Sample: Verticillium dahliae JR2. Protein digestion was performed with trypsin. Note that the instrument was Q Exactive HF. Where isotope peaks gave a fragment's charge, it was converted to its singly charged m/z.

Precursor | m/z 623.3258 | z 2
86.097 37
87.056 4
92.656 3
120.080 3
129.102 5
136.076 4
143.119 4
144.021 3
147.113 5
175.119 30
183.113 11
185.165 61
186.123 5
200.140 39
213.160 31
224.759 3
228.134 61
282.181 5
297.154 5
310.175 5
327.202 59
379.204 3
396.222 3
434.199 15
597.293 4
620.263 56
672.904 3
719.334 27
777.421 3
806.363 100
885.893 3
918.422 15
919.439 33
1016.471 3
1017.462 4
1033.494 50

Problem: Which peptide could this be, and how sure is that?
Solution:
1) VLNISVGESGDR | almost certain

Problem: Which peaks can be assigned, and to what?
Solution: y1 175.119 | y4 434.199 | y6 620.263 | y7 719.334 | y8 806.363 | y9 919.439 | y10 1033.494 | b2 213.160 | b3 327.202 | y10-NH3 1016.471 | b3-NH3 310.175 | a2 185.165 | int(LN-CO) 200.140 | int(LN) 228.134 | immonium L/I 86.097 | immonium N 87.056

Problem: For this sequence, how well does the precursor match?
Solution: With a calculated m/z of 623.3253, the error comes to +0.8 ppm.